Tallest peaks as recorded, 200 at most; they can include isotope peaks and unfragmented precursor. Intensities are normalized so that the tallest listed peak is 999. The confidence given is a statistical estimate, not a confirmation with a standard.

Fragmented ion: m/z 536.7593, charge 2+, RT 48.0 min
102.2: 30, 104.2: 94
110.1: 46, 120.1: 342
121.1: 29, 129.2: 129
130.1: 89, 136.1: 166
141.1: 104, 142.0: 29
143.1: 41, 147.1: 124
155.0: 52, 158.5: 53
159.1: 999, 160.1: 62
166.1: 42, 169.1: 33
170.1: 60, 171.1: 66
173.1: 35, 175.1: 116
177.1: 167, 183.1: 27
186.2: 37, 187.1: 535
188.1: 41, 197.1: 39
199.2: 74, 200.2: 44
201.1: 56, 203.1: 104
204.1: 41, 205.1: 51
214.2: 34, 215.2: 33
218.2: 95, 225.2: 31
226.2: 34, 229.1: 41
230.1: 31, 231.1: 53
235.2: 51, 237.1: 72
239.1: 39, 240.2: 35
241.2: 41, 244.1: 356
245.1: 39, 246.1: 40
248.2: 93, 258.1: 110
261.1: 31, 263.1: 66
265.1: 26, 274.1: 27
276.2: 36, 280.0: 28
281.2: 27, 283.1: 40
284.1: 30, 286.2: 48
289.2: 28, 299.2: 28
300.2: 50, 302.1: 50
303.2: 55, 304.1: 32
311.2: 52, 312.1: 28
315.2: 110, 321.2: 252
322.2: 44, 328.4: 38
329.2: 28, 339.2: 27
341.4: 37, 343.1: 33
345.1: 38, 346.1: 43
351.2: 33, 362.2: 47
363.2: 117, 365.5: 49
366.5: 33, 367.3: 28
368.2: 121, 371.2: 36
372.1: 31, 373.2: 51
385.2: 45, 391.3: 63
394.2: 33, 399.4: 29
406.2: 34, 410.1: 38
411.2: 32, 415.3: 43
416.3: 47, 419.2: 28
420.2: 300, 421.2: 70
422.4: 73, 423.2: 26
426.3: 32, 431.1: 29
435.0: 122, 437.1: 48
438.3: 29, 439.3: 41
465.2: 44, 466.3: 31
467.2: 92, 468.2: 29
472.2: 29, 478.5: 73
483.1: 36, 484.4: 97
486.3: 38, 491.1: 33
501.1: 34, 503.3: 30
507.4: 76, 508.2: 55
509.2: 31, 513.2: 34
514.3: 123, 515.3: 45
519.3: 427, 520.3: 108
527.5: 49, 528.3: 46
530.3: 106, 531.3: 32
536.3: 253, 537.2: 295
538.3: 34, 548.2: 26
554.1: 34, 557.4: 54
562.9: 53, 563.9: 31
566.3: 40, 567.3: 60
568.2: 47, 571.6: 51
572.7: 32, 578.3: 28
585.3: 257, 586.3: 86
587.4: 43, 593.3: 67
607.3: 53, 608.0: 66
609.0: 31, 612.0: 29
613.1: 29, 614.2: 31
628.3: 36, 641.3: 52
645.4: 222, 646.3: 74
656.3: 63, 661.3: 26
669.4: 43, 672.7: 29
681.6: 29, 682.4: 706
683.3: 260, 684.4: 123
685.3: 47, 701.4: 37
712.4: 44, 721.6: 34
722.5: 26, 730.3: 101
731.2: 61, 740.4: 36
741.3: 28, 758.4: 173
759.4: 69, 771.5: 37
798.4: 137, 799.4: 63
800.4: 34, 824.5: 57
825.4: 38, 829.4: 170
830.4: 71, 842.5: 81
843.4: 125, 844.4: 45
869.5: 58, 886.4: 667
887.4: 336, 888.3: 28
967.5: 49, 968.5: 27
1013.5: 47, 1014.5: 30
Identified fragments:
147.1	y1 +K
218.2	y2 +A
321.2	y3 +C
420.2	y4 +V
519.3	y5 +V
682.4	y6 +Y
829.4	y7 +F
886.4	y8 +G
187.1	b2 +DA
244.1	b3 +G
391.3	b4 +F
129.2	y1-H2O
159.1	a2
363.2	a4
120.1	F immonium
136.1	Y immonium
421.2	y4 isotope
520.3	y5 isotope
683.3	y6 isotope
830.4	y7 isotope
887.4	y8 isotope
Match: DAGFYVVCAK (0.99)
Molecular formula: C49H73N11O14S
Precursor error: -1.7 ppm
Explained intensity: 39%
Protein's organism: Homo sapiens
Observed mass: 1071.504 Da

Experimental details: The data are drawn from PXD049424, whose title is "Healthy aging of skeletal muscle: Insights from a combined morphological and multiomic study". Sample organism: Homo sapiens. Conditions of this sample: material: skeletal muscle biopsy; clinical group: healthy (no neuromuscular disorder); extract: whole tissue protein lysate, tryptic digest. Digestion enzyme: trypsin. The measurements used Orbitrap Fusion Lumos as the mass spectrometer and HCD for fragmentation. The fragment scans are low resolution (about ±0.5 m/z).